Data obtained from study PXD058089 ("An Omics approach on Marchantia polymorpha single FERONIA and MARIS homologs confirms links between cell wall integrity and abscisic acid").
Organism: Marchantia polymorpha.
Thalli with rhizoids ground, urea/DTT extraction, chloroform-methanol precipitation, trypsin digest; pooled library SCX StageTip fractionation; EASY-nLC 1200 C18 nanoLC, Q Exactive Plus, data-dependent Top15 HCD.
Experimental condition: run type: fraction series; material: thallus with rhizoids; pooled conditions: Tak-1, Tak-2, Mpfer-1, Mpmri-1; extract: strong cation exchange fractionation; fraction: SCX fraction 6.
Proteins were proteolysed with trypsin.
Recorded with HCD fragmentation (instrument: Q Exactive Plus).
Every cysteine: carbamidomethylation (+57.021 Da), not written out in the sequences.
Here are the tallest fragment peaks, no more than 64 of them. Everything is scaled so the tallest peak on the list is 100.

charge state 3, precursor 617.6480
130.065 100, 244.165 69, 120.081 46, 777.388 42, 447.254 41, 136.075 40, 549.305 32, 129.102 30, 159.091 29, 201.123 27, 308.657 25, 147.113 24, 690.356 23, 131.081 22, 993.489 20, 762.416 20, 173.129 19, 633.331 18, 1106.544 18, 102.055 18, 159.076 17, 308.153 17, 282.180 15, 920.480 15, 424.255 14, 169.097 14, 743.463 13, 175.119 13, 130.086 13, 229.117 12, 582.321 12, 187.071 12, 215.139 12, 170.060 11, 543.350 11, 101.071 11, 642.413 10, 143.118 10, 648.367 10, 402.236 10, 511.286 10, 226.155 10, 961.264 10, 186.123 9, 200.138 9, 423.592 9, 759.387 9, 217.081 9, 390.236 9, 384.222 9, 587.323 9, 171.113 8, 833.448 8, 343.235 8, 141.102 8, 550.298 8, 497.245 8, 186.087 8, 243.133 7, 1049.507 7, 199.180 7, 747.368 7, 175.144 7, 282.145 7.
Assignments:
  102.055 E immonium
  120.081 F immonium
  129.102 y(1)-H2O
  130.086 y(1)-NH3
  131.081 a(2)
  136.075 Y immonium
  147.113 y(1)
  159.076 b(2)
  226.155 y(2)-H2O
  244.165 y(2)
  282.180 internal PAL
  384.222 y(4)-H2O
  402.236 y(4)
  424.255 internal PALAA
  511.286 b(6)
  549.305 y(5)
  582.321 b(7)
  648.367 y(6)
  762.416 y(7)
  833.448 y(8)
  920.480 y(9)
  1049.507 y(10)
  1106.544 y(11)
Call: ASPALAAYGESANVFGTPK (99%)
PTMs: none
Formula: C83H127N21O27
Matched intensity: 42%
Backbone bonds with an ion: 13 of 18
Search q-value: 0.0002
Order not shown by the fragments: A1-S2, P3-A6, G16-T17